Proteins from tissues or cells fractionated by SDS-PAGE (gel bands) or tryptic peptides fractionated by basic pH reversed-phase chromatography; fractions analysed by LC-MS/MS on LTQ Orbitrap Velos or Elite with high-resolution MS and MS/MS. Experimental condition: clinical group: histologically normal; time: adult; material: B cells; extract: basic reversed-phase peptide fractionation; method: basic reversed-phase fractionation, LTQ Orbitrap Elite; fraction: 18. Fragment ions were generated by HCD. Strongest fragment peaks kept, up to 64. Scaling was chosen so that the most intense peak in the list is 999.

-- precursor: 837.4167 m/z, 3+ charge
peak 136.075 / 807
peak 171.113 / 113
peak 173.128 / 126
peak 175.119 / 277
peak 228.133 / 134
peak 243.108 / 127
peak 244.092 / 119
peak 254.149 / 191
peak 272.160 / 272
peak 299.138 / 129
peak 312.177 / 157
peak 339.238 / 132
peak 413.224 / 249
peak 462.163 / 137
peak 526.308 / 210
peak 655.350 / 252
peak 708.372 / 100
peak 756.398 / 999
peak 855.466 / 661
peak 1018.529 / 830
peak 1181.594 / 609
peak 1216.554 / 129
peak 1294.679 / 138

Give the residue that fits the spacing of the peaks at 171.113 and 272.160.
With a residue mass of 101.048, threonine (T) matches the gap of 101.047.

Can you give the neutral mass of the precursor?
Mass (neutral) 2509.228 Da, computed as (m/z − 1.00728) × 3.

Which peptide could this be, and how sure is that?
IGTINQQAM[Oxidation]DQLYYVTELTHR
Assignment confidence: 0.99

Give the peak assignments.
175.12 y1 +R
312.18 y2 +H
413.22 y3 +T
526.31 y4 +L
655.35 y5 +E
756.40 y6 +T
855.47 y7 +V
1018.53 y8 +Y
1181.59 y9 +Y
1294.68 y10 +L
171.11 b2 +IG
272.16 b3 +T
1216.55 b11
254.15 b3-18
228.13 int IN
243.11 int NQ
244.09 int DQ
462.16 int QAM[Oxidation]D
136.08 imm(Y)

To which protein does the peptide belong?
Guanylate-binding protein 1 (GBP1, P32455), residues 131 to 151.

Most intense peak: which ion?
You are looking at y6 at m/z 756.398, which corresponds to the last 6 residues (TELTHR), charge 1+.

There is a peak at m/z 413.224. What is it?
The peak at m/z 413.224 comes from y3, that is, the last 3 residues (THR), charge 1+.

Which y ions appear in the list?
y1, y2, y3, y4, y5, y6, y7, y8, y9 and y10.